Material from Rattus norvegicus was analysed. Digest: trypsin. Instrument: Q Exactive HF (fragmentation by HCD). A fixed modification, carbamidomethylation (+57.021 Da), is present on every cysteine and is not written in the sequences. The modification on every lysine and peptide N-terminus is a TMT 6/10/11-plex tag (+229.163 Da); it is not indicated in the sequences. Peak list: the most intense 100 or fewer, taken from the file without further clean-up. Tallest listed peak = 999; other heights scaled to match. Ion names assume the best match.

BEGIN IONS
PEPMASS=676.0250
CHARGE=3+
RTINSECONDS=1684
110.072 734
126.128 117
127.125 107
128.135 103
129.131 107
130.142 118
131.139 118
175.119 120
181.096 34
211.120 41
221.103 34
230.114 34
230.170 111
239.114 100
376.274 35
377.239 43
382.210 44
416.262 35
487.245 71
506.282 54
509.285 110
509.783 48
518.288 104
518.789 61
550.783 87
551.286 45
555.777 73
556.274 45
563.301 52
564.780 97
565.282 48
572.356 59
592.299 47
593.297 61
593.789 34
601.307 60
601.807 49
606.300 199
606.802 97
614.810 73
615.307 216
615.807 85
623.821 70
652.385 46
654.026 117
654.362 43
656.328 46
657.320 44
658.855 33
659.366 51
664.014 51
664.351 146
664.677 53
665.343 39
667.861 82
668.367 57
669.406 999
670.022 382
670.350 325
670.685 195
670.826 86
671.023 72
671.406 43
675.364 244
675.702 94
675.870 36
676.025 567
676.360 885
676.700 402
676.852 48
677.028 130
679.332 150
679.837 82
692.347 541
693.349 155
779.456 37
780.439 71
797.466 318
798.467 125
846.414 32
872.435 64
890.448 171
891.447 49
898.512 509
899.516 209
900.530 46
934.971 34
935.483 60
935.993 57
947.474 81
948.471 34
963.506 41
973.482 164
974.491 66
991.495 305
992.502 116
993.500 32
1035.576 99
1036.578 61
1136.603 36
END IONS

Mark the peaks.
175.119 (y1 +R), 416.262 (y3 +QL), 572.356 (y5 +GV), 669.406 (y6 +P), 797.466 (y7 +Q), 898.512 (y8 +T), 1035.576 (y9 +H), 518.288 (y9^2), 1136.603 (y10 +T), 667.861 (y12^2 +PT), 377.239 (b1 +F), 506.282 (b2 +E), 563.301 (b3 +G), 692.347 (b4 +E), 890.448 (b6 +PT), 991.495 (b7 +T), 564.780 (b8^2 +H), 615.307 (b9^2 +T), 679.332 (b10^2 +Q), 652.385 (y6-17), 780.439 (y7-17), 509.285 (y9-18^2), 658.855 (y12-18^2), 872.435 (b6-18), 973.482 (b7-18), 555.777 (b8-18^2), 606.300 (b9-18^2), 670.826 (b10-17^2), 664.351 (a4), 963.506 (a7), 670.022 (parent-18^3), 676.025 (parent^3), 211.120 (internal TH-28), 221.103 (internal TH-18), 230.114 (internal TQ), 239.114 (internal TH), 382.210 (internal QPGV), 110.072 (immonium H), 230.170 (cleaved tag), 126.128 (reporter), 127.125 (reporter), 128.135 (reporter), 129.131 (reporter), 130.142 (reporter), 131.139 (reporter), 509.783 (y9-18^2 isotope), 518.789 (y9^2 isotope), 556.274 (b8-18^2 isotope), 565.282 (b8^2 isotope), 606.802 (b9-18^2 isotope), 615.807 (b9^2 isotope), 668.367 (y12^2 isotope), 676.360 (parent^3 isotope), 676.700 (parent^3 2nd isotope), 679.837 (b10^2 isotope), 693.349 (b4 isotope), 798.467 (y7 isotope), 891.447 (b6 isotope), 899.516 (y8 isotope), 974.491 (b7-18 isotope), 992.502 (b7 isotope), 993.500 (b7 2nd isotope), 1036.578 (y9 isotope)

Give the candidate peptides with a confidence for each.
FEGEPTTHTQPGVQLR [very strong, 99%]

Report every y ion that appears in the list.
y1, y3, y5, y6, y7, y8, y9, y10 and y12.

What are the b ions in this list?
b1, b2, b3, b4, b6, b7, b8, b9 and b10.

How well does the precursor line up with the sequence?
The error is +2.4 ppm, given a calculated m/z of 676.0234.

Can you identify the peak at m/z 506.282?
m/z 506.282 is due to b2, that is, the first 2 residues (FE), charge 1+.